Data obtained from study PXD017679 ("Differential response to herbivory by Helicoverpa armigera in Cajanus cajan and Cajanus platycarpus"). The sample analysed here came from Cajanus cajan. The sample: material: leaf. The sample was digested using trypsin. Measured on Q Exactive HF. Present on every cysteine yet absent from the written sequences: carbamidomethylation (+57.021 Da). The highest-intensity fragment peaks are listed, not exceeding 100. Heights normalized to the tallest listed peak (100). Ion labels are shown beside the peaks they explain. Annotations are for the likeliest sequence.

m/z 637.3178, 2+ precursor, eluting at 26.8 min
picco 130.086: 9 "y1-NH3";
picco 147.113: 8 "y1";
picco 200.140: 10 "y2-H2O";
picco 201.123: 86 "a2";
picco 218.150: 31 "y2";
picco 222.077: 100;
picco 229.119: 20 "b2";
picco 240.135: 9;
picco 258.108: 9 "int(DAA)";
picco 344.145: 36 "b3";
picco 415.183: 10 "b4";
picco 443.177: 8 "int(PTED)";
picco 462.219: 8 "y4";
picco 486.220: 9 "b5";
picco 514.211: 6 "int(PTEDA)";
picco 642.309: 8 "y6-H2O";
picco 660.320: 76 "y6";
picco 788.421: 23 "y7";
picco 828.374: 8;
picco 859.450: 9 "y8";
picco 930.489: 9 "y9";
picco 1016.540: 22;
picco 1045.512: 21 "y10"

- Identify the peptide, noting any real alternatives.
  DIDAAKPTEDAK
Confidence in the match: secure, 99%

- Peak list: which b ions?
  b2, b3, b4 and b5.

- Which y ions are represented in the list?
  y1, y2, y4, y6, y7, y8, y9 and y10.

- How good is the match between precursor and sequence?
  A theoretical m/z of 637.3172 puts the error at +1.0 ppm.

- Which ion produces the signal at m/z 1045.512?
  That's y10 at m/z 1045.512, in other words the last 10 residues (DAAKPTEDAK), charge 1+.